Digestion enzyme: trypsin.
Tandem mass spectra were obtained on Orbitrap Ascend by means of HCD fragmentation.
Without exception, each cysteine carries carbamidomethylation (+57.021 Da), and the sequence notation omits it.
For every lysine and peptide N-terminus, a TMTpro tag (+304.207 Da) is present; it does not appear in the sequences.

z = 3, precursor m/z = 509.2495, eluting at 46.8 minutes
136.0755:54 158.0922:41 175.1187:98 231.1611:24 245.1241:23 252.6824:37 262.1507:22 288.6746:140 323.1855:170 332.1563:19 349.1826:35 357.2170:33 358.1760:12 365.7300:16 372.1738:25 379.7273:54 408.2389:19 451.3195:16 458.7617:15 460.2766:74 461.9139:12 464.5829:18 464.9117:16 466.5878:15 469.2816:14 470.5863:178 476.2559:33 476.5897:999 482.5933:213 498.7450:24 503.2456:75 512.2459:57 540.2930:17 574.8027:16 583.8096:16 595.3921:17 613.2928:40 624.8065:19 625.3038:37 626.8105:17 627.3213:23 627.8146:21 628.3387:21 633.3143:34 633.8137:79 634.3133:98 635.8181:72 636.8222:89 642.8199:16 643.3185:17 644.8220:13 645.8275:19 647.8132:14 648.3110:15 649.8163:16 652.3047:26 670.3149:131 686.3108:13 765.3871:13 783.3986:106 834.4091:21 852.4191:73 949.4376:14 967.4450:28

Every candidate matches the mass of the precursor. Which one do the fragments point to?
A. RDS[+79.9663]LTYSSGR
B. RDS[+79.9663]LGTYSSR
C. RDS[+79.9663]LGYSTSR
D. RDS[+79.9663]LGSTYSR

Candidate B, RDS[+79.9663]LGTYSSR. Matches (b and y ions) = 7 for A, 10 for B, 8 for C and 8 for D.

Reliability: very high
Ion assignments:
136.0755: immonium Y
158.0922: y1-NH3
175.1187: y1
231.1611: b1++
245.1241: y2-NH3
262.1507: y2
288.6746: b2++
323.1855: b3-H3PO4++
332.1563: y3-NH3
349.1826: y3
372.1738: b3++
379.7273: b4-H3PO4++
408.2389: b5-H3PO4++
458.7617: b6-H3PO4++
476.5897: p-H3PO4+++
498.7450: b6-H2O++
503.2456: p-H2O+++
512.2459: y4
540.2930: b7-H3PO4++
583.8096: b8-H3PO4++
613.2928: y5
627.3213: b9-H3PO4++
652.3047: y6-H2O
670.3149: y6
765.3871: y7-H2O
783.3986: y7
852.4191: y8-H3PO4
967.4450: y9-H3PO4